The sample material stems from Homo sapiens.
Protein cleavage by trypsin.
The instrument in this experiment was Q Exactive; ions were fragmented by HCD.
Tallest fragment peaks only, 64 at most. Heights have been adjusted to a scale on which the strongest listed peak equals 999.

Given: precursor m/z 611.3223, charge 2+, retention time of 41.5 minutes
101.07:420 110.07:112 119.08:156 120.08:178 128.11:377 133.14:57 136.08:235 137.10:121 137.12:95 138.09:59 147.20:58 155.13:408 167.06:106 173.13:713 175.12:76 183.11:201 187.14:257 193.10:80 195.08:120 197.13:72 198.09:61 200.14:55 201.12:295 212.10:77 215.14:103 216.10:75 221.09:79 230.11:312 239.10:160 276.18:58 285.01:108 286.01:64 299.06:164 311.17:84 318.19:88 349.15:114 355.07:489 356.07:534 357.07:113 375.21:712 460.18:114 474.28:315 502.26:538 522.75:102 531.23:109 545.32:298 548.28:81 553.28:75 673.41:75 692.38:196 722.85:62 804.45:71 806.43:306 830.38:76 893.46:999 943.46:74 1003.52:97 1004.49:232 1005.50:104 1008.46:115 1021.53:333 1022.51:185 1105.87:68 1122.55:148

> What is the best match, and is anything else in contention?
VTQSNFAVGYK(+8)
Estimated confidence: very strong

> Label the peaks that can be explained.
Q immonium at 101.07, F immonium at 120.08, Y immonium at 136.08, y1-18 at 137.12, y1 at 155.13, a2 at 173.13, b2-18 at 183.11, internal-GY-28 at 193.10, internal-QS-18 at 198.09, b2 at 201.12, internal-TQ-18 at 212.10, internal-QS at 216.10, internal-GY at 221.09, internal-TQ at 230.11, b3-18 at 311.17, y2 at 318.19, internal-SNF at 349.15, y3 at 375.21, y4 at 474.28, y9-18^2 at 502.26, y5 at 545.32, y10-17^2 at 553.28, y6 at 692.38, y7 at 806.43, y8 at 893.46, y9-18 at 1003.52, y9-17 at 1004.49, y9 at 1021.53, y10 at 1122.55

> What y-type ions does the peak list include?
y1, y2, y3, y4, y5, y6, y7, y8, y9 and y10.

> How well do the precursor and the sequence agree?
With a calculated m/z of 611.3213, the error comes to +1.6 ppm.

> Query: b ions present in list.
b2.